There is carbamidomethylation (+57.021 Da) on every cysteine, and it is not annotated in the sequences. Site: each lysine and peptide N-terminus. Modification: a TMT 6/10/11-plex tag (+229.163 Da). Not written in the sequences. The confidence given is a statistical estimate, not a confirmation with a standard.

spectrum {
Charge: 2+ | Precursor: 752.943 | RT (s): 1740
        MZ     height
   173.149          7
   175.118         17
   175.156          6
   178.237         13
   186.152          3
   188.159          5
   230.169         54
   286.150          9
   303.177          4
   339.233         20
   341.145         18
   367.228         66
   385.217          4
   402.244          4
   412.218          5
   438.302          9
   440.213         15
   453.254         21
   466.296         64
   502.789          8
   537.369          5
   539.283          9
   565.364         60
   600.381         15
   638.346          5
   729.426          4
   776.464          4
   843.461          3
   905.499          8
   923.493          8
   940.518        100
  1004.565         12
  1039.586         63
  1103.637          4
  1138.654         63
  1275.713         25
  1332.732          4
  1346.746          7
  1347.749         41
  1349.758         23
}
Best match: HVVPNEVVVQR
ID confidence: 0.99
Molecular formula: C64[13C]4H114N19[15N]O18; Matched intensity: 83%; Bonds covered: 10 of 10; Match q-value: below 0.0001; Neutral mass: 1503.871 Da; Order not shown by the fragments: none
Ions assigned: y1 (175.118) | y2 (303.177) | y3 (402.244) | y5 (600.381) | y6 (729.426) | y7 (843.461) | y8 (940.518) | y9 (1039.586) | y10 (1138.654) | b1 (367.228) | b2 (466.296) | b3 (565.364) | b5 (776.464) | b6 (905.499) | b6^2+ (453.254) | b7 (1004.565) | b7^2+ (502.789) | b8 (1103.637) | y2-17 (286.150) | y3-17 (385.217) | y8-17 (923.493) | a1 (339.233) | a2 (438.302) | a3 (537.369) | int. PNE (341.145) | int. VPNE (440.213) | int. PNEVV (539.283) | int. PNEVVV (638.346) | tag ion (230.169)

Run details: In terms of species, the sample is from Felis catus. The peptides result from digestion with trypsin. The instrument in this experiment was Orbitrap Fusion Lumos.